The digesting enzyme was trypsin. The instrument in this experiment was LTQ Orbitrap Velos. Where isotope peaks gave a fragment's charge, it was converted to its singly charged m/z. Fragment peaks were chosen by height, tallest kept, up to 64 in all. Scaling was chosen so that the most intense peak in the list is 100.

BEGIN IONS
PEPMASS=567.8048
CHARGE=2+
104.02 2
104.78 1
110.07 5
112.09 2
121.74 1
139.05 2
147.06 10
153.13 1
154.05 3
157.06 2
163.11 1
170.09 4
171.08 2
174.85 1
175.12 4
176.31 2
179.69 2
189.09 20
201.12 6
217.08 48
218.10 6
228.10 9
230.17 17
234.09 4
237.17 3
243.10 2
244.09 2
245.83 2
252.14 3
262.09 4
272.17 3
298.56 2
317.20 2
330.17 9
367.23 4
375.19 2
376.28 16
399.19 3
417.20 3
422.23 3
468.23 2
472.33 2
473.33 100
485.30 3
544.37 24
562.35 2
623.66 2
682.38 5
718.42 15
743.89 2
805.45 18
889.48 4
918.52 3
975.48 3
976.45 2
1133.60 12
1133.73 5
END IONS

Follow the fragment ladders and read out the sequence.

From precursor m/z 567.8048 and charge 2+, the neutral mass comes to 1133.595 Da.

y series, C-terminal residue first, counted from water plus a proton (19.018):
y1 376.28: +357.26 = K(+229.16)
y2 473.33: +97.05 = P
y3 544.37: +71.04 = A
y4 718.42: +174.05 = C(+71.04)
y5 805.45: +87.03 = S
Difference between MH+ and the last y ion: 329.15 = a gap, not read here

From the N-terminus, the b series, with one proton (1.007) as its origin:
b2 217.08: +216.07 = a gap that fits D + T, or E + S (order open)
b3 330.17: +113.09 = L/I
b4 417.20: +87.03 = S

Combined: [216.07 Da]LSC[Propionamide]APK[TMT6plex]. These steps give only the mass of each gap. Each L may be isoleucine.

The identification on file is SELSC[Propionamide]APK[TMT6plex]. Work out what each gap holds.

216.07 = SE (calculated 216.075)
Calculated mass 1133.595 Da; observed 1133.595 Da.

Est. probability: 99%
Ion assignments: 376.28 y(1), 473.33 y(2), 544.37 y(3), 718.42 y(4), 805.45 y(5), 217.08 b(2), 330.17 b(3), 417.20 b(4), 399.19 b(4)-H2O, 189.09 a(2), 201.12 internal LS, 234.09 internal SC[Propionamide]-CO, 262.09 internal SC[Propionamide], 230.17 cleaved tag